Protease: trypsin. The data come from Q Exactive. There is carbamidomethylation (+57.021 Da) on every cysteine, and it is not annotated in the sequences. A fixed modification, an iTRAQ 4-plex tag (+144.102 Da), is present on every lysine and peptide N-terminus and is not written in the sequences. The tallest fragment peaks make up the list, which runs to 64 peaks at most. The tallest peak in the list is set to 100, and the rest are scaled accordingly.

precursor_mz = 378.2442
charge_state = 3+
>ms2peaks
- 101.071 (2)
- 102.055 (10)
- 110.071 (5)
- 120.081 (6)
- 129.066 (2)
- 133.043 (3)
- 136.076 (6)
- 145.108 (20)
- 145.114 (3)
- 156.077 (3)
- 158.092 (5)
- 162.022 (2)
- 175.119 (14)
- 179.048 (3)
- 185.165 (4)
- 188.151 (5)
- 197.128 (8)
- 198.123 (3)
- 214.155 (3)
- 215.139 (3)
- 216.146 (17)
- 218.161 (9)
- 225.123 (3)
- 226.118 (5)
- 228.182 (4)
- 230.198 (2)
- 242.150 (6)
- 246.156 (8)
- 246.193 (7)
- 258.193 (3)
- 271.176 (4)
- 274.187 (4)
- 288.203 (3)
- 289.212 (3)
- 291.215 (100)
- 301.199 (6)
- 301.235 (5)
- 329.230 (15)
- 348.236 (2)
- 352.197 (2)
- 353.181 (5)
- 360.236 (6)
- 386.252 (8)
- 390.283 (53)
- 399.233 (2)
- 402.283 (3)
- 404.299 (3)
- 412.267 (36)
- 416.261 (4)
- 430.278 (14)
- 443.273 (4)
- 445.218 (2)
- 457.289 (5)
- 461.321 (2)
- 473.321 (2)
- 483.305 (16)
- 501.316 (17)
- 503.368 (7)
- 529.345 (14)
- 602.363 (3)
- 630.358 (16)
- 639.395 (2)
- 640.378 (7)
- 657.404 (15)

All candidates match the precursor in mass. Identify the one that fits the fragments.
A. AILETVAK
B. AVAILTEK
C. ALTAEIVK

C (ALTAEIVK). Matched b and y fragment ions: 4 for A, 3 for B and 8 for C.

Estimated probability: 99%
Fragment ions: 291.215 y1, 390.283 y2, 503.368 y3, 216.146 b1, 329.230 b2, 430.278 b3, 501.316 b4, 630.358 b5, 274.187 y1-NH3, 412.267 b3-H2O, 483.305 b4-H2O, 188.151 a1, 301.235 a2, 402.283 a3, 473.321 a4, 602.363 a5, 197.128 LT-H2O internal, 215.139 LT internal, 102.055 E immonium, 145.108 tag ion